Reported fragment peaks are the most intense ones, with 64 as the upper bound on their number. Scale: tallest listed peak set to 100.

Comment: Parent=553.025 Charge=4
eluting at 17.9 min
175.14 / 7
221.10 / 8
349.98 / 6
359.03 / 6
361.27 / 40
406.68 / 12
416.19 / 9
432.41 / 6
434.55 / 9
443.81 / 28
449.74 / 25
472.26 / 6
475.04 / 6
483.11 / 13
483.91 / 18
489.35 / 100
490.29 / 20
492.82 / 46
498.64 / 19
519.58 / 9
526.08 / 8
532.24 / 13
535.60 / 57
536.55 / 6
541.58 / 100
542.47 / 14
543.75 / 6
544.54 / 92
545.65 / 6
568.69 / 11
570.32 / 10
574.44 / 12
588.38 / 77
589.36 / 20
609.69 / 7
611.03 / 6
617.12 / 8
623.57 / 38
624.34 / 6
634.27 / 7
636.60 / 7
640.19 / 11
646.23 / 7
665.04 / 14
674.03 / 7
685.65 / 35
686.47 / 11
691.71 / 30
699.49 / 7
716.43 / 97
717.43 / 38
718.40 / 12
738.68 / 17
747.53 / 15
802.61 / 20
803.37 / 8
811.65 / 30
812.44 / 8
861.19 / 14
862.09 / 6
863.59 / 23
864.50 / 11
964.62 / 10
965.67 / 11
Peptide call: HFREWGSHAHTFQVQSVR
P(correct): 0.99
Monoisotopic mass: 2208.0726 Da
Intensity explained: 55%
Cleavages seen: 11 of 17
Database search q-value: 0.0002
Source protein: Beta-crystallin A4 (Cryba4, P56374)
Protein positions: 175-192
Protein's organism: Rattus norvegicus
Residues the ladder does not order: F2-R3, W5-H8, A9-H10, S16-V17
Annotated peaks:
175.14 / 7 <y1>
221.10 / 8 <b3^2+>
349.98 / 6 <unknown>
359.03 / 6 <unknown>
361.27 / 40 <y3>
406.68 / 12 <unknown>
416.19 / 9 <b10^3+>
432.41 / 6 <y7^2+>
434.55 / 9 <unknown>
443.81 / 28 <unknown>
449.74 / 25 <b11^3+>
472.26 / 6 <y4-NH3>
475.04 / 6 <unknown>
483.11 / 13 <y8^2+>
483.91 / 18 <unknown>
489.35 / 100 <y4>
490.29 / 20 <y4 iso1>
492.82 / 46 <unknown>
498.64 / 19 <b12^3+>
519.58 / 9 <b8^2+>
526.08 / 8 <unknown>
532.24 / 13 <unknown>
535.60 / 57 <unknown>
536.55 / 6 <unknown>
541.58 / 100 <unknown>
542.47 / 14 <unknown>
543.75 / 6 <unknown>
544.54 / 92 <unknown>
545.65 / 6 <unknown>
568.69 / 11 <unknown>
570.32 / 10 <b4>
574.44 / 12 <b14^3+>
588.38 / 77 <y5>
589.36 / 20 <y5 iso1>
609.69 / 7 <unknown>
611.03 / 6 <unknown>
617.12 / 8 <b15^3+>
623.57 / 38 <b10^2+>
624.34 / 6 <unknown>
634.27 / 7 <unknown>
636.60 / 7 <unknown>
640.19 / 11 <unknown>
646.23 / 7 <unknown>
665.04 / 14 <b11-H2O^2+>
674.03 / 7 <b11^2+>
685.65 / 35 <unknown>
686.47 / 11 <unknown>
691.71 / 30 <y17^3+>
699.49 / 7 <unknown>
716.43 / 97 <y6>
717.43 / 38 <y6 iso1>
718.40 / 12 <unknown>
738.68 / 17 <unknown>
747.53 / 15 <b12^2+>
802.61 / 20 <b13-H2O^2+>
803.37 / 8 <unknown>
811.65 / 30 <b13^2+ or y14-H2O^2+>
812.44 / 8 <unknown>
861.19 / 14 <b14^2+>
862.09 / 6 <unknown>
863.59 / 23 <y7>
864.50 / 11 <y7 iso1>
964.62 / 10 <y8>
965.67 / 11 <unknown>

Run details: The biological material was derived from Rattus norvegicus. Conditions of this sample: strain: Brown Norway; material: retina. For digestion, trypsin was used. MS used: LTQ Orbitrap Velos. Low-resolution MS/MS; allow 0.5 m/z on fragment masses.